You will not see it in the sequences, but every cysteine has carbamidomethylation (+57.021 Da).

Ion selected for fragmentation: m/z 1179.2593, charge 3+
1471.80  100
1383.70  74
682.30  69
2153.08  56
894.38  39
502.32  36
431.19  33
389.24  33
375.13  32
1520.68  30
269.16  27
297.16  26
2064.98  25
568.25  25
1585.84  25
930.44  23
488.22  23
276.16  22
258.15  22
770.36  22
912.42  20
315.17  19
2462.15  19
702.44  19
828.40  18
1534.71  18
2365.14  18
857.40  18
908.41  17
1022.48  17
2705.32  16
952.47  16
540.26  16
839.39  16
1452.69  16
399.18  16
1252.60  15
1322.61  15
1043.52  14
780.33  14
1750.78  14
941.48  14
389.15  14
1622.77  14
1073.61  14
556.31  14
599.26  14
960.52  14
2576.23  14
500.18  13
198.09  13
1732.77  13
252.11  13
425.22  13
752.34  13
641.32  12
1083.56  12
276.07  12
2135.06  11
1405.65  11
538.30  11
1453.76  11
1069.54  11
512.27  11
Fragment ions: none made
Top hit: unidentified

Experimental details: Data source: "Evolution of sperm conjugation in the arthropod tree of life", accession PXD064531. Conditions of this sample: organism: Cuerna striata; material: spermatostyles (pooled from several males); extract: SDS-PAGE gel slice, in-gel tryptic digest; fraction: gel slice 4. The protein sample was treated with trypsin for digestion. The experiment used Orbitrap Fusion Lumos as its mass spectrometer.